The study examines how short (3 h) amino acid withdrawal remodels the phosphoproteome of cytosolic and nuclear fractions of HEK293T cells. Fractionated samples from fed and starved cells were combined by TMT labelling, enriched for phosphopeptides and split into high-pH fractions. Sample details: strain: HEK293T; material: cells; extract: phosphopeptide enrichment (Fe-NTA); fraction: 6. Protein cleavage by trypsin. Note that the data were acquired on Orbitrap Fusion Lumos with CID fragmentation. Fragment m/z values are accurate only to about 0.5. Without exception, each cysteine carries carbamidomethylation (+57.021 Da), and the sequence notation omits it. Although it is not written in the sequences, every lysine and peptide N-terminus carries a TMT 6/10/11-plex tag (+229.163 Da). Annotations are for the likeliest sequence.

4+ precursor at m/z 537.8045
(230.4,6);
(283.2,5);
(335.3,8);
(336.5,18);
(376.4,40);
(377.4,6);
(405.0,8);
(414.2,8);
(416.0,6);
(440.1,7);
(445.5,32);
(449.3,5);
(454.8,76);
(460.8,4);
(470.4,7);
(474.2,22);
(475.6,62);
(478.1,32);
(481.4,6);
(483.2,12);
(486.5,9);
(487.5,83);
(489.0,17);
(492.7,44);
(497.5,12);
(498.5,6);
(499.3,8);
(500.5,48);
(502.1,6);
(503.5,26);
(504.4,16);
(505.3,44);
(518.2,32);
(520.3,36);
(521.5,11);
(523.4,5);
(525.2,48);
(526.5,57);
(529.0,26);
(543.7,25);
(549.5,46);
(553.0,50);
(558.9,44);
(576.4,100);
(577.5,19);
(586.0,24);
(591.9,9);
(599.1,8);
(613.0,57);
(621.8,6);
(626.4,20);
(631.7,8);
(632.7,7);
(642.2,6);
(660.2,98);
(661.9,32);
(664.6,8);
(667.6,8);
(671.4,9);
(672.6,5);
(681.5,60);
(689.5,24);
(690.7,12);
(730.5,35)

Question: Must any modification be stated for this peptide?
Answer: Yes, it has phosphorylation on S3.

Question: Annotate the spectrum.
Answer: 376.4 [y(1) +K] | 475.6 [y(2) +V] | 576.4 [y(3) +T] | 689.5 [y(4) +L] | 449.3 [y(6)(2+) +AH] | 478.1 [y(7)(2+) +G] | 526.5 [y(8)(2+) +P] | 474.2 [b(2) +ED] | 626.4 [b(7)(2+)] | 661.9 [b(8)(2+) +A] | 730.5 [b(9)(2+) +H] | 487.5 [b(9)(3+)] | 500.5 [b(5)-98(2+)] | 613.0 [b(8)-98(2+)] | 681.5 [b(9)-98(2+)] | 377.4 [y(1) 13C]

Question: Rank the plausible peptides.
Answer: EDS(+79.97)VKPGAHLTVK [confident]